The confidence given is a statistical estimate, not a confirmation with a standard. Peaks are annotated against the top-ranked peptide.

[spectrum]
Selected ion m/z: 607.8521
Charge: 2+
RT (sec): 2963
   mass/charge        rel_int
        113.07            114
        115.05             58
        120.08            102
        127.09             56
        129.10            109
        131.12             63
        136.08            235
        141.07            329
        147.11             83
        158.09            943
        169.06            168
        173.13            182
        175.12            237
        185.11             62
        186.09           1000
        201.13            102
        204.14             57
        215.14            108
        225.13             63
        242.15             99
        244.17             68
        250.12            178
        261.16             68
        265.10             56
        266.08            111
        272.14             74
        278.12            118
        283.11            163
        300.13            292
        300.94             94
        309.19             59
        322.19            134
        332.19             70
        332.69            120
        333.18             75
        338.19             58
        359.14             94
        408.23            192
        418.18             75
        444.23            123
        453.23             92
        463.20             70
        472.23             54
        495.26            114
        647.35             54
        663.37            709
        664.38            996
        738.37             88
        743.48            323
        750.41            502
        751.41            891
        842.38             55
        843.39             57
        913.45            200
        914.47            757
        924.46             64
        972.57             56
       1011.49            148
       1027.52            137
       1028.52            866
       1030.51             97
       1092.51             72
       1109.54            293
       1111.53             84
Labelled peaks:
743.48 y(7)
359.14 b(4)
147.11 y(1)
127.09 a(2)
472.23 b(5)
Best candidate: GPM[+15.9949]GLPALTTIK - 0.50
Measured neutral mass: 1213.690 Da

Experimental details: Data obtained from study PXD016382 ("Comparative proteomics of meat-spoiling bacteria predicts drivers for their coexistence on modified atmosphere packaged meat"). The peptides result from digestion with trypsin. Instrument: Q Exactive HF-X; fragmentation: HCD.